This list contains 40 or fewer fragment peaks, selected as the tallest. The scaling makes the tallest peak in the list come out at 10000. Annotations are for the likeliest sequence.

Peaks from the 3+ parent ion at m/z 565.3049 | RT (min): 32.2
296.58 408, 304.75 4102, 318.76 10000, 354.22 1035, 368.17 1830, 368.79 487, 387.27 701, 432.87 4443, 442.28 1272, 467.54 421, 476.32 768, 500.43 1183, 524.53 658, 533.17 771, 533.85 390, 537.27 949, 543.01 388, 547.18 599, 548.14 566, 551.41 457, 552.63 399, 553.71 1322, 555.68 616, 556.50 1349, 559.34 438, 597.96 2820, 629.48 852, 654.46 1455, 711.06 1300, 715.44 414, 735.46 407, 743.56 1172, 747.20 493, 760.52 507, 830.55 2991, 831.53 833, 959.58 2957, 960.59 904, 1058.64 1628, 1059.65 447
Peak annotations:
ion	m/z
y3 +LVR	387.27
y4 +I	500.43
y5 +E	629.48
y6 +N	743.56
y7 +S	830.55
y8 +E	959.58
y9 +V	1058.64
b4	442.28
b5++ +H(cam)	318.76
b6 +V	735.46
b6++	368.17
b7++ +E	432.87
b8++ +S	476.32
b10++ +NE	597.96
b11++ +I	654.46
b12++ +L	711.06
b13++ +V	760.52
parent-H2O+++	559.34
y7 13C	831.53
y8 13C	960.59
y9 13C	1059.65
Best match: GRVEH(cam)VESNEILVR, medium; alternatively (cam)-GRVEHVESNEILVR, very low
The fragments leave the site open.
Protein: DNA-directed RNA polymerase subunit beta (rpoB, A6QEJ4); Position in protein: 679-692; Taxon: Staphylococcus aureus

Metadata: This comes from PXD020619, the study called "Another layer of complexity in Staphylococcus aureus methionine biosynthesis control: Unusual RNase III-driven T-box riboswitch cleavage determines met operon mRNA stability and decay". Derived from Staphylococcus aureus subsp. aureus str. Newman. The sample: strain: Newman; material: cells; medium: chemically defined medium without methionine; treatment: methionine addition after methionine deprivation; dose: 10 mM methionine; time: 240 min after methionine addition; method: Orbitrap Elite, label-free. The protein sample was treated with trypsin for digestion. Precursor fragmentation: CID. Fragment tolerance: 0.5 m/z.